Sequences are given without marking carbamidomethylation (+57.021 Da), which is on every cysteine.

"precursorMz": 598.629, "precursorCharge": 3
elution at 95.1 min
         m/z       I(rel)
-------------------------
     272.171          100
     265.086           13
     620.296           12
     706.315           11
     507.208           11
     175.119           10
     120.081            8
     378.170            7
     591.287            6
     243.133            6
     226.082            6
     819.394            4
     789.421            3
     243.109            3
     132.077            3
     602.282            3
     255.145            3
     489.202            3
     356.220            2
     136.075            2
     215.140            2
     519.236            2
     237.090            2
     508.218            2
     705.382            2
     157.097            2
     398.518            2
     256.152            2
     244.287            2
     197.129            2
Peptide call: TM[Dioxidation]LELINQLDGFDPR [0.85] or anything else [0.15]
Modifications: dioxidation on M2; Chemical formula: C77H124N20O27S; Monoisotopic mass: 1792.8665 Da; Matched intensity: 87%; Bonds covered: 9 of 14; Protein: 26S proteasome regulatory subunit 7 (PSMC2, P35998); Taxon: Homo sapiens; Precursor neutral mass: 1792.865 Da
Interpreted peaks:
120.08 → imm(F)
175.12 → y1
215.14 → int LE-CO
237.09 → a2
243.11 → int NQ
243.13 → int LE
255.15 → y2-NH3
265.09 → b2
272.17 → y2
356.22 → int LEL
378.17 → b3
489.20 → b4-H2O
507.21 → b4
591.29 → y5
602.28 → b5-H2O
620.30 → b5
706.32 → y6
819.39 → y7

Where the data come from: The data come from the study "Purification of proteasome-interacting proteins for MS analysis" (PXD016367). Sampled organism(s): Homo sapiens. Formaldehyde cross-linking, lysis with bortezomib, anti-FLAG agarose pull-down, 3xFLAG peptide elution, decrosslinking in LDS buffer, short SDS-PAGE, in-gel trypsin digestion, LC-MS/MS on Q Exactive. Experimental condition: strain: HCT116; material: cells; genotype: PSMD6-EGFP-3xFLAG knock-in (homozygous); treatment: formaldehyde cross-linking 0.2%; extract: anti-FLAG pull-down, FLAG peptide elution. The sample was digested using trypsin. Peptides were fragmented with HCD and the spectra were recorded on Q Exactive.